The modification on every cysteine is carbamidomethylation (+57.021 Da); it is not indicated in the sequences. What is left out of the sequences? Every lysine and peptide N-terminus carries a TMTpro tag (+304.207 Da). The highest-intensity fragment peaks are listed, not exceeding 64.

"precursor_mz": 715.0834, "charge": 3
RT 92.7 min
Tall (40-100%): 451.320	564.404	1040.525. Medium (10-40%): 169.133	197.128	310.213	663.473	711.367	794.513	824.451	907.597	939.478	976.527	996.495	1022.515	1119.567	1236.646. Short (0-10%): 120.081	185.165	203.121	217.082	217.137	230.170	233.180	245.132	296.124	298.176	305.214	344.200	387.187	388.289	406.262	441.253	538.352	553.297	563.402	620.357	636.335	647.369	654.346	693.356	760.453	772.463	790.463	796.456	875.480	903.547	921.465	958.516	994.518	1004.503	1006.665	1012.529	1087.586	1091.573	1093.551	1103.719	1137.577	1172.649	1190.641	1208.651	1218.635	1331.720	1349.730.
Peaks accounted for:
169.133	internal-PV-CO
197.128	internal-PV
217.082	internal-DT
217.137	internal-LM-CO
245.132	internal-LM
298.176	internal-TPV
305.214	whole tag
310.213	internal-PVL
344.200	internal-VLM
387.187	internal-TGLD
406.262	b1
441.253	internal-PVLM
451.320	y1
553.297	b2
564.404	y2
636.335	b3-H2O
647.369	b4-CH4SO
654.346	b3
663.473	y3
693.356	b4-H2O
711.367	b4
760.453	b5-CH4SO
794.513	y4
796.456	a5
824.451	b5
875.480	b6-CH4SO
907.597	y5
921.465	b6-H2O
939.478	b6
976.527	b7-CH4SO
1006.665	y6
1012.529	a7
1022.515	b7-H2O
1040.525	b7
1103.719	y7
1119.567	b8-H2O
1137.577	b8
1172.649	b9-CH4SO
1208.651	a9
1218.635	b9-H2O
1236.646	b9
1331.720	b10-H2O
1349.730	b10
Peptide matches:
- TM(+15.99)TGLDTPVLMVIK | 0.99
Modifications: oxidation on M2
Backbone bonds with an ion: 13 of 13
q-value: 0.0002
Protein match: Oxidation resistance protein 1 (Oxr1, Q4V8B0)
Residues: 720-733
Protein's organism: Rattus norvegicus
Order not fixed by the main ion series: none

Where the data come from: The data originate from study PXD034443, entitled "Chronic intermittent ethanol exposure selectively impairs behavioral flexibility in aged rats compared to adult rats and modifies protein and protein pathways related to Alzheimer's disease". Sample organism: Rattus norvegicus. Sample conditions: material: hippocampus; time: young adult (8 weeks old at start); tmt mix: ethanol gavage and water gavage rats; fraction: 12. enzyme=trypsin. Acquisition instrument: Q Exactive HF.